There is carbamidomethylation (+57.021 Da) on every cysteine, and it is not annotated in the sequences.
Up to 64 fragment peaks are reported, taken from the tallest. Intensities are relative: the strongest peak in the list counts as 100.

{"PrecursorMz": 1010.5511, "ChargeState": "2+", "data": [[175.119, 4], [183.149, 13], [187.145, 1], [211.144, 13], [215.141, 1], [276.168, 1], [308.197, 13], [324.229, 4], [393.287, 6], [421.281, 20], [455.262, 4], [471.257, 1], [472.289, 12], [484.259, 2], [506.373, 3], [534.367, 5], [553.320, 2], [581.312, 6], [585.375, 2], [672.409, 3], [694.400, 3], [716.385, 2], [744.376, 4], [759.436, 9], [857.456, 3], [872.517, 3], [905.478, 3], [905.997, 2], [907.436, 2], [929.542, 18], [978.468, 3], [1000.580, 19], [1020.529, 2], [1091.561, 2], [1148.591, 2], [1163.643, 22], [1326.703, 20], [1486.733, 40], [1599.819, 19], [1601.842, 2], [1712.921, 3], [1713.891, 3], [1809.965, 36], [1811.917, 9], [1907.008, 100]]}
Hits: {"IPPLLCYYAGLSSLPVTR": "99%"}
Modifications: only the fixed ones
Elemental formula: C94H150N22O25S
Error: +0.7 ppm
Share of listed intensity explained: 94%
Protein: HpcH/HpaI aldolase/citrate lyase domain-containing protein (BJF96_g15, A0A2J8CHM9)
Location: 32-49
Residues whose order the peaks leave open: P15-V16
Interpreted peaks:
mz,ion
175.119,y1
183.149,a2
211.144,b2
276.168,y2
308.197,b3
324.229,int PLL
393.287,a4
421.281,b4
455.262,y4-NH3
472.289,y4
484.259,int PLLC
506.373,a5
534.367,b5
581.312,int PPLLC
585.375,y5
672.409,y6
694.400,b6
744.376,int PPLLCY
759.436,y7
857.456,b7
872.517,y8
905.478,y16²⁺
929.542,y9
1000.580,y10
1020.529,b8
1091.561,b9
1148.591,b10
1163.643,y11
1326.703,y12
1486.733,y13
1599.819,y14
1712.921,y15
1809.965,y16
1907.008,y17

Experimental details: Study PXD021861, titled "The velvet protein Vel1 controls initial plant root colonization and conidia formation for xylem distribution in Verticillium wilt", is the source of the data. The sample was prepared from Verticillium dahliae JR2. Sample conditions: strain: JR2; material: mycelium; medium: potato dextrose medium; time: 72 h growth; extract: GFP-Trap affinity pull-down. The proteins were cleaved with trypsin. The instrument in this experiment was Q Exactive HF. Note that fragments of known charge are reported as if singly charged.